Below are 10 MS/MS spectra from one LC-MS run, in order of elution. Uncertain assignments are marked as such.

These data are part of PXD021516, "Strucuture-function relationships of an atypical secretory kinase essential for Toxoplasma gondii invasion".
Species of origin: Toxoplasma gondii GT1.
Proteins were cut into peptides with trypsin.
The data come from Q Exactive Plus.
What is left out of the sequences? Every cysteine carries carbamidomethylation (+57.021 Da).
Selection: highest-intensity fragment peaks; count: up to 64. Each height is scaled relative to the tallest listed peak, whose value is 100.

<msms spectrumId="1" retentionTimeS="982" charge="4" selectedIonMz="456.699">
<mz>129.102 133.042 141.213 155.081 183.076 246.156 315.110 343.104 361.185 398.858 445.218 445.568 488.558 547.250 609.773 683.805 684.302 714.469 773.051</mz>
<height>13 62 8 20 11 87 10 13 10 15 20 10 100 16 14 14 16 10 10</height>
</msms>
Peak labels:
* 133.042 = Imm-C(cam)
* 155.081 = internal PG
* 183.076 = b2-H2O
* 246.156 = y2
* 315.110 = internal CPG
* 343.104 = b3-H2O
* 361.185 = y3
* 398.858 = y11+++
* 488.558 = y14+++
* 547.250 = y5
* 683.805 = y13++
* 684.302 = y6
Match: EACPGDERGPAHADDAR (fairly high)
Chemical formula: C71H110N26O29S; Share of listed intensity explained: 82%; From protein: Uncharacterized protein (TGGT1_221690, S7UKA8); Position in protein: 1080-1096; Protein's organism: Toxoplasma gondii; Measured neutral mass: 1822.767 Da

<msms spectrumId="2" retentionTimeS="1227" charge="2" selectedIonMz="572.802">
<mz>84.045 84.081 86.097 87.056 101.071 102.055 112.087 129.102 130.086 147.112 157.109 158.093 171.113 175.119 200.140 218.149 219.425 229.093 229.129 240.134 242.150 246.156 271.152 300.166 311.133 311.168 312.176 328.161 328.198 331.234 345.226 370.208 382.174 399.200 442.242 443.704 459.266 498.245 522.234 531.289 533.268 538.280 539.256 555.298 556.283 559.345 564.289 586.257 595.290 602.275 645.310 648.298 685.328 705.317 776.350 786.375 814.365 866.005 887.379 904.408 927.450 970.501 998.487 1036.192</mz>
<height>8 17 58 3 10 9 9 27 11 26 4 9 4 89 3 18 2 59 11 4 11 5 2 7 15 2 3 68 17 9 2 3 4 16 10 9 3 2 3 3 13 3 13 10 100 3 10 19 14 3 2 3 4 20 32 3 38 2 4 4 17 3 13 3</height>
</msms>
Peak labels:
* 84.045 = Imm-E-H2O
* 84.081 = Imm-K-NH3
* 86.097 = Imm-L/I
* 87.056 = a1
* 102.055 = Imm-E
* 112.087 = Imm-R-NH3
* 129.102 = y1-H2O
* 130.086 = y1-NH3
* 147.112 = y1
* 200.140 = y2-H2O
* 218.149 = y2
* 271.152 = b2
* 331.234 = y3
* 559.345 = y5
* 564.289 = precursor-NH3++
* 586.257 = b5
* 685.328 = b6
* 786.375 = a7
* 814.365 = b7
* 927.450 = b8
* 998.487 = b9
Match: NRAEDVELAK (high)
Chemical formula: C47H81N15O18; Share of listed intensity explained: 34%; From protein: phosphoserine transaminase (TGGT1_218780, S7V1C2); Position in protein: 395-404; Protein's organism: Toxoplasma gondii; Measured neutral mass: 1143.589 Da

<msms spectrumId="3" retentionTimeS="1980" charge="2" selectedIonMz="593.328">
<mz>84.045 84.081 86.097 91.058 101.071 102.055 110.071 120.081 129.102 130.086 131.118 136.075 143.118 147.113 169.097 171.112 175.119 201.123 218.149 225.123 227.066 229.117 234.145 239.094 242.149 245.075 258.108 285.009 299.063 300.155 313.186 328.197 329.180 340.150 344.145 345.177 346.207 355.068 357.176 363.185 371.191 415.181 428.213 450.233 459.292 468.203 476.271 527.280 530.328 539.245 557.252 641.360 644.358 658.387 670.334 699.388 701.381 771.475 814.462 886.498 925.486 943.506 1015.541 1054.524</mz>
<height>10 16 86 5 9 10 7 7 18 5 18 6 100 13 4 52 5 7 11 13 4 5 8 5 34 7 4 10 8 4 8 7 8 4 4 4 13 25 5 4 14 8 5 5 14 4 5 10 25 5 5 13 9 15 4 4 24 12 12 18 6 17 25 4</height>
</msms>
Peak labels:
* 84.045 = Imm-E-H2O
* 84.081 = Imm-K-NH3
* 86.097 = Imm-L/I
* 101.071 = Imm-Q
* 102.055 = Imm-E
* 129.102 = y1-H2O
* 130.086 = y1-NH3
* 143.118 = a2
* 147.113 = y1
* 171.112 = b2
* 201.123 = y2-NH3
* 218.149 = y2
* 227.066 = internal ED-H2O
* 229.117 = internal VE
* 242.149 = internal LQ
* 245.075 = internal ED
* 300.155 = b3
* 313.186 = internal LQA
* 328.197 = y3-H2O
* 329.180 = y3-NH3
* 344.145 = internal VED
* 346.207 = y3
* 357.176 = internal DLQ
* 415.181 = b4
* 428.213 = internal DLQA
* 459.292 = y4
* 530.328 = y5
* 641.360 = y6-NH3
* 658.387 = y6
* 771.475 = y7
* 886.498 = y8
* 1015.541 = y9
Match: AVEDLQALQAK (high)
Chemical formula: C51H88N14O18; Share of listed intensity explained: 69%; From protein: Nucleosome assembly protein (Nap) protein (TGGT1_244110, S7UG11); Position in protein: 425-435; Protein's organism: Toxoplasma gondii; Measured neutral mass: 1184.641 Da

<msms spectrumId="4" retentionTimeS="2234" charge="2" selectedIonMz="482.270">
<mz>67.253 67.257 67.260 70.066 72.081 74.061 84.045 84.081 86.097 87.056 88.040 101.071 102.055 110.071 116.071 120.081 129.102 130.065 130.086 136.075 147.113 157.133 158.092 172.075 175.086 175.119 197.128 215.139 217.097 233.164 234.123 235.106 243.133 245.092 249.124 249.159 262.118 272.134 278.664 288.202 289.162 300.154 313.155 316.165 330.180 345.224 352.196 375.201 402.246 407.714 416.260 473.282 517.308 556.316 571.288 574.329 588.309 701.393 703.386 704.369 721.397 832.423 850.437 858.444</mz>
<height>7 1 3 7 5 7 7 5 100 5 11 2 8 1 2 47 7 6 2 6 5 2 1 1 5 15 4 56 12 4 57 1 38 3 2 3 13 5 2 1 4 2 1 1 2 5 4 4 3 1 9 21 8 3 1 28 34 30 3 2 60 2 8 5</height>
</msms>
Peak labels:
* 74.061 = Imm-T
* 84.045 = Imm-E-H2O
* 86.097 = Imm-L/I
* 102.055 = Imm-E
* 120.081 = Imm-F
* 158.092 = y1-NH3
* 175.119 = y1
* 215.139 = a2
* 243.133 = b2
* 278.664 = y6-H2O++
* 288.202 = y2
* 345.224 = y3
* 352.196 = y7-H2O++
* 416.260 = y4
* 517.308 = y5
* 556.316 = y6-H2O
* 574.329 = y6
* 703.386 = y7-H2O
* 704.369 = y7-NH3
* 721.397 = y7
* 832.423 = y8-H2O
* 850.437 = y8
Match: LEFGTAGLR (fairly high)
Chemical formula: C43H70N12O13; Share of listed intensity explained: 58%; From protein: Glucosephosphate-mutase GPM2 (TGGT1_318580, A0A125YJC3); Position in protein: 53-61; Protein's organism: Toxoplasma gondii; Measured neutral mass: 962.525 Da

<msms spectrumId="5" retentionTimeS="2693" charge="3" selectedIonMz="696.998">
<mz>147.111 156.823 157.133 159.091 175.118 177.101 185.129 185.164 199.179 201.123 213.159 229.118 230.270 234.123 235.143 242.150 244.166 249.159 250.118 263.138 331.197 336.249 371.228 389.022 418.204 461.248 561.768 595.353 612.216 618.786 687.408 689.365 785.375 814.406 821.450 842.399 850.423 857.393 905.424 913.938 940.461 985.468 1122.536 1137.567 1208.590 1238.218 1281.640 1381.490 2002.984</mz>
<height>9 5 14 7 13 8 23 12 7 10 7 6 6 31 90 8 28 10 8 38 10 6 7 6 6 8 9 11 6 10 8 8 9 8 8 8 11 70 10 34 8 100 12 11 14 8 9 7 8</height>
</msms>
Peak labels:
* 159.091 = Imm-W
* 175.118 = y1
* 235.143 = a2
* 242.150 = internal LQ
* 263.138 = b2
* 418.204 = y3
* 561.768 = y9++
* 618.786 = y10++
* 785.375 = y12++
* 857.393 = y14++
* 905.424 = y15-NH3++
* 913.938 = y15++
* 985.468 = y8
* 1122.536 = y9
Match: VYIGSFWNHPLQNDENR (high)
Chemical formula: C94H133N27O28; Share of listed intensity explained: 54%; From protein: Sarcalumenin/eps15 family protein (TGGT1_231210, S7V2M1); Position in protein: 254-270; Protein's organism: Toxoplasma gondii; Measured neutral mass: 2087.972 Da

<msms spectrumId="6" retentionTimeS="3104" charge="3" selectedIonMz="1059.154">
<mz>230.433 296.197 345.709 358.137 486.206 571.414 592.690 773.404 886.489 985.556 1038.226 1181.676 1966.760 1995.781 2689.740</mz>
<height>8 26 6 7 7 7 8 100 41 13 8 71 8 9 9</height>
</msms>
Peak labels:
* 296.197 = internal PVV
* 358.137 = b3-NH3
* 773.404 = y7
* 886.489 = y8
* 985.556 = y9
* 1181.676 = y11
Match: NPYTWYTKDEYDECEPVVLPSVDDLK (low)
Measured neutral mass: 3174.440 Da

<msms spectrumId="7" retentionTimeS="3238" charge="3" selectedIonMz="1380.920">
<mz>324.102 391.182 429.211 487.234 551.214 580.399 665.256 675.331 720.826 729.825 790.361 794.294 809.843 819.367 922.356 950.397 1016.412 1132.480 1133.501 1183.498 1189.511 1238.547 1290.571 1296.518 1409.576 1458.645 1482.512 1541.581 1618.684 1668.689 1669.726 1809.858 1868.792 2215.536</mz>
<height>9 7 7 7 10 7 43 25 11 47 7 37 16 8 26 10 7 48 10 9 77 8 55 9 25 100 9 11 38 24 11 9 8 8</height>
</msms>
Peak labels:
* 324.102 = internal YC
* 391.182 = y3
* 551.214 = y4
* 665.256 = y5
* 675.331 = b6
* 720.826 = y13-H2O++
* 729.825 = y13++
* 790.361 = b7
* 794.294 = y6
* 809.843 = y14++
* 922.356 = y7
* 950.397 = b8
* 1132.480 = y9
* 1189.511 = y10
* 1290.571 = y11
* 1296.518 = b12
* 1409.576 = b13
* 1458.645 = y13
* 1618.684 = y14
* 1668.689 = b15
* 1868.792 = y16
Match: DPTFTLDCSSDGIMQPASFTTSYCPATGPLQENCDEK (fairly high)
Chemical formula: C173H262N44O66S4; Share of listed intensity explained: 85%; From protein: SAG-related sequence SRS51 (TGGT1_308840, S7W107); Position in protein: 233-269; Protein's organism: Toxoplasma gondii; Measured neutral mass: 4139.738 Da

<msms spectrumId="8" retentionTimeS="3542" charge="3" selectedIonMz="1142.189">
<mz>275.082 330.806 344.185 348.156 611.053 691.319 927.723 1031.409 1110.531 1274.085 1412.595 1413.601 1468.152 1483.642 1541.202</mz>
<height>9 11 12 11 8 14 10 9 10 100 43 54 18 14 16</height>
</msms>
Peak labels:
* 275.082 = internal CGG
* 344.185 = b3
* 348.156 = internal PYS
* 691.319 = y6
* 1274.085 = y22++
* 1541.202 = y27++
Match: TEIFCGGLPYSTTESELKELFESDCGPTTR (low)
Measured neutral mass: 3423.545 Da

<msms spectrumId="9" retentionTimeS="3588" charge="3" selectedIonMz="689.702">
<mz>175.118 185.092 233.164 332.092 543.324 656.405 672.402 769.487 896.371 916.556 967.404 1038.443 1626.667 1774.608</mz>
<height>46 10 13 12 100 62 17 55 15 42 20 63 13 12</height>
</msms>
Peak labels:
* 175.118 = y1
* 185.092 = internal SP
* 543.324 = y5
* 656.405 = y6
* 769.487 = y7
* 896.371 = b9
* 916.556 = y8
* 967.404 = b10
* 1038.443 = b11
Match: DLHSDDVGGAALFLLSPLAR (fairly high)
Chemical formula: C92H147N25O29; Share of listed intensity explained: 86%; From protein: Enoyl-acyl carrier reductase ENR (TGGT1_251930, A0A125YZQ9); Position in protein: 362-381; Protein's organism: Toxoplasma gondii; Measured neutral mass: 2066.084 Da

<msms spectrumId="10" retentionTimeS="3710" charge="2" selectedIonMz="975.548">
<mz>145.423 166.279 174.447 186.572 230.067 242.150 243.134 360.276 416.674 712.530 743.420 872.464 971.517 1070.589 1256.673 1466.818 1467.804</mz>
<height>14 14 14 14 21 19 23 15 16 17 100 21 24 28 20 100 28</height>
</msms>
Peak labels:
* 242.150 = internal LQ
* 243.134 = b2
* 743.420 = y6
* 872.464 = y7
* 971.517 = y8
* 1070.589 = y9
* 1256.673 = y10
* 1466.818 = y12
Match: EILQPLWVVEPPNFLR (fairly high)
Chemical formula: C94H144N22O23; Share of listed intensity explained: 69%; From protein: Transmembrane protein (TGGT1_290030, S7UQ82); Position in protein: 57-72; Protein's organism: Toxoplasma gondii; Measured neutral mass: 1949.081 Da